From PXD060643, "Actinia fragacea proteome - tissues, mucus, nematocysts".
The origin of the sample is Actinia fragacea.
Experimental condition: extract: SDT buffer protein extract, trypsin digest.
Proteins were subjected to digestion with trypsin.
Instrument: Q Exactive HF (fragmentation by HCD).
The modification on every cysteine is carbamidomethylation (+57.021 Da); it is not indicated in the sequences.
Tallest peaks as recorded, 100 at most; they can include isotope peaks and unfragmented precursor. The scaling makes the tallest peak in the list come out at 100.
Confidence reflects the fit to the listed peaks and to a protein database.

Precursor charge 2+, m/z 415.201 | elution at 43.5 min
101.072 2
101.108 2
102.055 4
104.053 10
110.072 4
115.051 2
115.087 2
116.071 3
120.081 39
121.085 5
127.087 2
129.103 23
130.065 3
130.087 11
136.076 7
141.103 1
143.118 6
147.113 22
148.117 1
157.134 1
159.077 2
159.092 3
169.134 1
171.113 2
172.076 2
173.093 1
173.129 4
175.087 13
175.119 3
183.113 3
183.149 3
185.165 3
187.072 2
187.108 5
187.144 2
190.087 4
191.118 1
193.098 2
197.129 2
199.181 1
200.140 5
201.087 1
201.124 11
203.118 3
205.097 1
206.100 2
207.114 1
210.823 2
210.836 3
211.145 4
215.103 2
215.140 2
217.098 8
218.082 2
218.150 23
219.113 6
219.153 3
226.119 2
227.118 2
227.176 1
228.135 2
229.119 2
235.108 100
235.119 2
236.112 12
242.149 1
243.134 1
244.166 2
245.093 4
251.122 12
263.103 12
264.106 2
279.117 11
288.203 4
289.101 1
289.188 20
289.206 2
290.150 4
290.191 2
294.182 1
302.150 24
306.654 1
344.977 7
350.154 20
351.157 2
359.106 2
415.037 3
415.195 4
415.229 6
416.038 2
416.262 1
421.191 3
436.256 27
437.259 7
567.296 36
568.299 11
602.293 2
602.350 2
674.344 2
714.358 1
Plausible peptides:
* DFMFAAK, probability 99%
Mods: none
Explained intensity: 68%
Bond coverage: 6 of 6
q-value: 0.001
Protein match: Nicastrin (LOC116299907, A0A6P8I7D1)
Observed mass: 828.387 Da
Peak assignments:
m/z 147.113: y1
m/z 218.150: y2
m/z 289.188: y3
m/z 436.256: y4
m/z 567.296: y5
m/z 714.358: y6
m/z 263.103: b2
m/z 129.103: y1-H2O
m/z 130.087: y1-NH3
m/z 200.140: y2-H2O
m/z 201.124: y2-NH3
m/z 245.093: b2-H2O
m/z 235.108: a2
m/z 191.118: int. FA-CO
m/z 219.113: int. FA
m/z 251.122: int. FM-CO
m/z 279.117: int. FM
m/z 290.150: int. FAA
m/z 350.154: int. MFA
m/z 421.191: int. MFAA
m/z 101.108: imm. K
m/z 104.053: imm. M
m/z 120.081: imm. F
m/z 121.085: imm. F isotope
m/z 148.117: y1 isotope
m/z 219.153: y2 isotope
m/z 236.112: a2 isotope
m/z 264.106: b2 isotope
m/z 290.191: y3 isotope
m/z 351.157: int. MFA isotope
m/z 437.259: y4 isotope
m/z 568.299: y5 isotope